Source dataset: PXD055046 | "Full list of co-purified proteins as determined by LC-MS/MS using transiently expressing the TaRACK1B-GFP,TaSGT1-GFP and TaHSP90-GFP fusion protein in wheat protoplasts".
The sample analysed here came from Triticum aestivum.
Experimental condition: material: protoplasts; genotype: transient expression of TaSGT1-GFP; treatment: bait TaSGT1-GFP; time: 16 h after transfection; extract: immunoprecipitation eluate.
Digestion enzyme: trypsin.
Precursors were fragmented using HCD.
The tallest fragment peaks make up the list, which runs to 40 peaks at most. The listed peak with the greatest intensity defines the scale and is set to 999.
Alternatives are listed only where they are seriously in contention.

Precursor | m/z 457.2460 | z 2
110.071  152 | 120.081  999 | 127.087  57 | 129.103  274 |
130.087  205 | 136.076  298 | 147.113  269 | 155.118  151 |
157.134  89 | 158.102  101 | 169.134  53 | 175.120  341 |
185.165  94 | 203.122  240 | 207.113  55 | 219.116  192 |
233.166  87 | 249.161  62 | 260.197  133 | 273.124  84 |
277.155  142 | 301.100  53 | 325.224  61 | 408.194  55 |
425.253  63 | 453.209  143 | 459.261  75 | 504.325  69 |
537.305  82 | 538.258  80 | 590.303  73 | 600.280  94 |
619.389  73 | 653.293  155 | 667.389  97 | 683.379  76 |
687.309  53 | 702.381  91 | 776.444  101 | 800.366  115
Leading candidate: M[+15.9949]VYLMIK [moderate]; MVYLM[+15.9949]IK [very weak]
The site of the modification is ambiguous.
Neutral mass: 912.477 Da
Peak assignments for the leading candidate:
110.071  152 [?] | 120.081  999 [?] | 127.087  57 [?] | 129.103  274 [y1-H2O] |
130.087  205 [y1-NH3] | 136.076  298 [imm Y] | 147.113  269 [y1] | 155.118  151 [?] |
157.134  89 [?] | 158.102  101 [?] | 169.134  53 [?] | 175.120  341 [?] |
185.165  94 [?] | 203.122  240 [?] | 207.113  55 [?] | 219.116  192 [a2] |
233.166  87 [?] | 249.161  62 [?] | 260.197  133 [y2] | 273.124  84 [?] |
277.155  142 [?] | 301.100  53 [?] | 325.224  61 [?] | 408.194  55 [internal YLM] |
425.253  63 [?] | 453.209  143 [?] | 459.261  75 [b4-CH4SO] | 504.325  69 [y4] |
537.305  82 [?] | 538.258  80 [?] | 590.303  73 [b5-CH4SO] | 600.280  94 [?] |
619.389  73 [?] | 653.293  155 [?] | 667.389  97 [y5] | 683.379  76 [?] |
687.309  53 [?] | 702.381  91 [?] | 776.444  101 [?] | 800.366  115 [?]
Looks chimeric with: KPVPDFSFYDR, 3+, precursor 457.56. Ions: y1 175.120, b3 325.224, y3 453.209, b5 537.305, y4 600.280, y5 687.309